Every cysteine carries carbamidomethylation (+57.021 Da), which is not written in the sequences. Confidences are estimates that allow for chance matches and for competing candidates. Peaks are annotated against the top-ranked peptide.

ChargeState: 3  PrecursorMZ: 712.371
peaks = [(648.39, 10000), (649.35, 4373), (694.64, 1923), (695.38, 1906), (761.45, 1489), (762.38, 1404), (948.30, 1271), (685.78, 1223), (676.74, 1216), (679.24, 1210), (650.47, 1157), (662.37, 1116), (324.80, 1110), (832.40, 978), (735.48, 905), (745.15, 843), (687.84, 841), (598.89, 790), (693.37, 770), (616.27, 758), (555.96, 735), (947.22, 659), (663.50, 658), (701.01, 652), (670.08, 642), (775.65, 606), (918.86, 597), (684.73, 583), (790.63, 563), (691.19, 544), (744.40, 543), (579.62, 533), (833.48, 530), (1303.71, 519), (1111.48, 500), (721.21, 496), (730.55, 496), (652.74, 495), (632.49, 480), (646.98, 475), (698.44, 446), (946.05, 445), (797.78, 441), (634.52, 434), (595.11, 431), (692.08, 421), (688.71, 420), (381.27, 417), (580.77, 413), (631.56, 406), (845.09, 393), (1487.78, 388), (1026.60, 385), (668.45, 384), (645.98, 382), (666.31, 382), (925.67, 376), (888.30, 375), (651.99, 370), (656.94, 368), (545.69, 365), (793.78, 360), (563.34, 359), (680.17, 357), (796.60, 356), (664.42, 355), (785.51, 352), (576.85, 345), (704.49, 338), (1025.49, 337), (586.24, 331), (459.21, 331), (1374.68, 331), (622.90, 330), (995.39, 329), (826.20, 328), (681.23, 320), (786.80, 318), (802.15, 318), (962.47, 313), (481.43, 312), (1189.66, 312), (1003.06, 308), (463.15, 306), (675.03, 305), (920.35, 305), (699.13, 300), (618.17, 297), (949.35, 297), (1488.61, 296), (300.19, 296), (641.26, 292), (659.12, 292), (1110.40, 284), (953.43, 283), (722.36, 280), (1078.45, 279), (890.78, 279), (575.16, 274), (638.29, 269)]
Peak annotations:
y5 648.39
y5^2+ 324.80
y6 761.45
y7 832.40
b5 563.34
b6 662.37
b9 1025.49
b11 1303.71
b12 1374.68
b12^2+ 687.84
b13 1487.78
b13-H2O^2+ 735.48
y5 iso1 649.35
y7 iso1 833.48
b13 iso1 1488.61
Matches:
* GKTYLVDTFYDALPFEQK (99%)
Calculated mass: 2134.0623 Da | Matched intensity: 35% | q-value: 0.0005 | Observed mass: 2134.091 Da | Order not shown by the fragments: G1-L5, D7-F9, Y10-D11, P14-K18

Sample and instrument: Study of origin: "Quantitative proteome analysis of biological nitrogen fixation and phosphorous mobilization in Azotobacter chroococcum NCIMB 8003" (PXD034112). Sample details: organism: Azotobacter chroococcum; strain: NCIMB 8003; material: cells. Proteolysis was carried out with trypsin. Mass spectrometer: Orbitrap Fusion. Fragmentation method: CID. MS2 resolution: low (0.5 m/z tolerance).